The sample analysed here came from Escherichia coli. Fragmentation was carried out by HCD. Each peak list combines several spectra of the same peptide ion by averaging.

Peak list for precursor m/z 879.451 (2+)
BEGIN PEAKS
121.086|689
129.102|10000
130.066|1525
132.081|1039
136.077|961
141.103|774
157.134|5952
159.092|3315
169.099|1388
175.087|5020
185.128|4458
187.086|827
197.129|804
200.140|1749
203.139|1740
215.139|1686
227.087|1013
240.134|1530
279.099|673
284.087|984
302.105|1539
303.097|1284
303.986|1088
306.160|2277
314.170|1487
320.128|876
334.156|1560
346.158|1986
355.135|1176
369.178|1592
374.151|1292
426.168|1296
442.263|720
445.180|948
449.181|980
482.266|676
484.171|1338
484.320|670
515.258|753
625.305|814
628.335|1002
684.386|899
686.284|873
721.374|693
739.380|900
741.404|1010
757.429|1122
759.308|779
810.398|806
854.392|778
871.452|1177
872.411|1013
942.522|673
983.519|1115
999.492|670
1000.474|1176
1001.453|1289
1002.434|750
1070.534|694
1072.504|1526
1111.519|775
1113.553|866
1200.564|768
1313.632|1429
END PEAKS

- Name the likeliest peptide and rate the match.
  ALEGDAEWEAKILELA
Confidence in the match: near certain
Lower-ranked matches: none close

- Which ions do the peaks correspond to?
  203.14: y2 +LA; 185.13: b2 +AL; 314.17: b3 +E; 686.28: b7; 872.41: b8 +W; 1001.45: b9 +E; 1200.56: b11 +AK; 1313.63: b12 +I; 628.34: y11-NH3++; 854.39: b8-H2O; 157.13: a2; 442.26: internal-EAKI; 484.32: internal-KILE; 515.26: internal-WEAK; 159.09: imm(W)

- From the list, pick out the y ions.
  y2.

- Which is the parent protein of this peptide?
  Elongation factor Tu 2 (tufB, P0CE48), residues 178 to 193 (shared; other genes: 1).

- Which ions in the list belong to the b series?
  b2, b3, b7, b8, b9, b11 and b12.

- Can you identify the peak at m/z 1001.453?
  Identity of m/z 1001.453: b9 - the first 9 residues (ALEGDAEWE), charge 1+.